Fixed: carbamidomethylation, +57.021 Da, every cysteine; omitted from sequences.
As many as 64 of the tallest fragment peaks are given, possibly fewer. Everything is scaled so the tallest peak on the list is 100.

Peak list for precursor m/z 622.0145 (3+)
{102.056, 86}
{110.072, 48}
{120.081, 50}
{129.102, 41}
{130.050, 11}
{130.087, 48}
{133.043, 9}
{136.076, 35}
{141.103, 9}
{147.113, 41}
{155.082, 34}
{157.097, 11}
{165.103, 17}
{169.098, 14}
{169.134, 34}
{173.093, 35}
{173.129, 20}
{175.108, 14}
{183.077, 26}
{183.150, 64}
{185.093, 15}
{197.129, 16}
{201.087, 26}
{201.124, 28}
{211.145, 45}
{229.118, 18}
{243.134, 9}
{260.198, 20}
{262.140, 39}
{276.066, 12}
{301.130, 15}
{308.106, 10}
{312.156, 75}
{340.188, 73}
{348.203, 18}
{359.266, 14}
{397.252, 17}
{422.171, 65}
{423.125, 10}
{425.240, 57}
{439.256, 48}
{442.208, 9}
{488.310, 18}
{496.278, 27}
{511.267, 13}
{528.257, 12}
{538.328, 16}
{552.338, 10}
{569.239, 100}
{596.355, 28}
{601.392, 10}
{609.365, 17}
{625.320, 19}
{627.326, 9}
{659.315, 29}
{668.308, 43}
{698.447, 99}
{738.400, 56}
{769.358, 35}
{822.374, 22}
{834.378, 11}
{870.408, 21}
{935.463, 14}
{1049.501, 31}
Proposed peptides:
* EAEPIHYINVPIEVLK | 0.90
Modifications: none; Elemental formula: C87H138N20O25; Monoisotopic mass: 1863.0142 Da; Error: +4.0 ppm; Cleavages seen: 7 of 15; Protein: Aminopeptidase (HMPREF9195_01601, A0AA87NSB9); Location: 285-300; Order not fixed by the main ion series: E1-A2, E3-V10
Fragment matches:
a1 102.056
H immonium 110.072
y1-H2O 129.102
y1-NH3 130.087
Y immonium 136.076
y1 147.113
a2 173.093
b2-H2O 183.077
b2 201.087
y2 260.198
EPI internal 340.188
PIH internal 348.203
y3 359.266
VPIE internal 439.256
y4 488.310
PIHY internal 511.267
HYIN internal 528.257
PIEVL internal 552.338
y5 601.392
b6-H2O 659.315
y6 698.447
PIHYIN internal 738.400
b7-H2O 822.374
b8-H2O 935.463
b9-H2O 1049.501

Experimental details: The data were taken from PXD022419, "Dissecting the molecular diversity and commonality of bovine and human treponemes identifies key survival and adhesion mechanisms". Sample conditions: material: cell pellet. The proteins had been digested by trypsin. Acquisition was done on Q Exactive.